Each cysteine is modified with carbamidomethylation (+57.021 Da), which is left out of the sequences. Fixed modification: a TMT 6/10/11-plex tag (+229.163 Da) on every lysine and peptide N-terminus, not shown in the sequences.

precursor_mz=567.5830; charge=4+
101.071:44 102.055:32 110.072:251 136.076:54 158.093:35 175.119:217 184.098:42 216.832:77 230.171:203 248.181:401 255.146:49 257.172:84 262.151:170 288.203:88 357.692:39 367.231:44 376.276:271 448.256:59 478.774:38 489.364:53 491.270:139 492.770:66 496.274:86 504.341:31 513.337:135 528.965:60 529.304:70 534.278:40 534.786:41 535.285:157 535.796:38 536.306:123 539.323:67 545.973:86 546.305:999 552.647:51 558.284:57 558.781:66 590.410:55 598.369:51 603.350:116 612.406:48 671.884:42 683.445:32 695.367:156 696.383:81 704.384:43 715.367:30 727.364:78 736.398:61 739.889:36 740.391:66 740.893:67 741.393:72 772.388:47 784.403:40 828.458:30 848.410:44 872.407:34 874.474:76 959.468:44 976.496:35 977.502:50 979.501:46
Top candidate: YKPETQHELAVHK
Reliability: 0.99
Modifications: only the fixed ones; Calculated monoisotopic mass: 2266.3042 Da; Cleavages seen: 8 of 12; Protein match: Cell cycle checkpoint protein RAD17 (Rad17, E9PTL1); Order not shown by the fragments: Y1-T5
Fragment matches: y1 376.276; y2 513.337; y2^2 257.172; y3 612.406; y4 683.445; b5^2 539.323; b6^2 603.350; b7^2 671.884; b7^3 448.256; b8^2 736.398; b8^3 491.270; b9^3 528.965; b10^2 828.458; b10^3 552.647; b2-17^2 367.231; immonium Q 101.071; immonium E 102.055; immonium H 110.072; immonium Y 136.076; intact tag 230.171; b9^3 iso1 529.304

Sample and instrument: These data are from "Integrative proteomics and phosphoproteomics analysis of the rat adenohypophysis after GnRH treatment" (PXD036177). Biological source: Rattus norvegicus. The sample: material: adenohypophysis; multiplexed conditions: negative control and GnRH (gonadorelin) treated. For digestion, trypsin was used. Peptides were fragmented with HCD and the spectra were recorded on Q Exactive HF.